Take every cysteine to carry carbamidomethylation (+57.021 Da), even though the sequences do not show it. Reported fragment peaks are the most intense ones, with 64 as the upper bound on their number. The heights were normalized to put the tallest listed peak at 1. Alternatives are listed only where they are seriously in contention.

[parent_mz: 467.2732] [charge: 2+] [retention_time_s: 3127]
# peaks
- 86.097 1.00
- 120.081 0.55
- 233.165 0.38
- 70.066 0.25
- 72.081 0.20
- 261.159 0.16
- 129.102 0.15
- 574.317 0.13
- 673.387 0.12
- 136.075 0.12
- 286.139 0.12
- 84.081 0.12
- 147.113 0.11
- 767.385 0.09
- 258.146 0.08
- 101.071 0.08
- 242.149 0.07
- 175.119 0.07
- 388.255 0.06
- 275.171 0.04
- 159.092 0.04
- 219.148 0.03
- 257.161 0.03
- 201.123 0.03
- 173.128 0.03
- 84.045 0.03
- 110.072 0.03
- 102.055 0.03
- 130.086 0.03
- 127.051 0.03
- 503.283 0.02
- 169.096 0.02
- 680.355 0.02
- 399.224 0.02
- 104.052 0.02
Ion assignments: 147.113 y1 +K, 275.171 y2 +Q, 388.255 y3 +L, 503.283 y4 +D, 574.317 y5 +A, 673.387 y6 +V, 261.159 b2 +LF, 129.102 y1-H2O, 130.086 y1-NH3, 257.161 y2-H2O, 258.146 y2-NH3, 233.165 a2, 242.149 int LQ, 286.139 int VAD, 399.224 int VADL, 72.081 immonium V, 84.045 immonium Q-NH3, 84.081 immonium K-NH3, 86.097 immonium L/I, 101.071 immonium Q, 120.081 immonium F
Assignment: LFVADLQK
Confidence in the match: near certain
Modifications: none
Intensity explained: 81%
Bonds covered: 6 of 7
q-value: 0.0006
Source protein: Exportin-2 (DPMN_084374, A0A9D4BBY9)
Residues: 466-473
Taxon: Dreissena polymorpha
Neutral mass: 932.532 Da
Stretches of unproven order: L1-F2

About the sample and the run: The biological material was derived from Dreissena polymorpha. Digestion was done with trypsin. The peptides were measured on Q Exactive HF.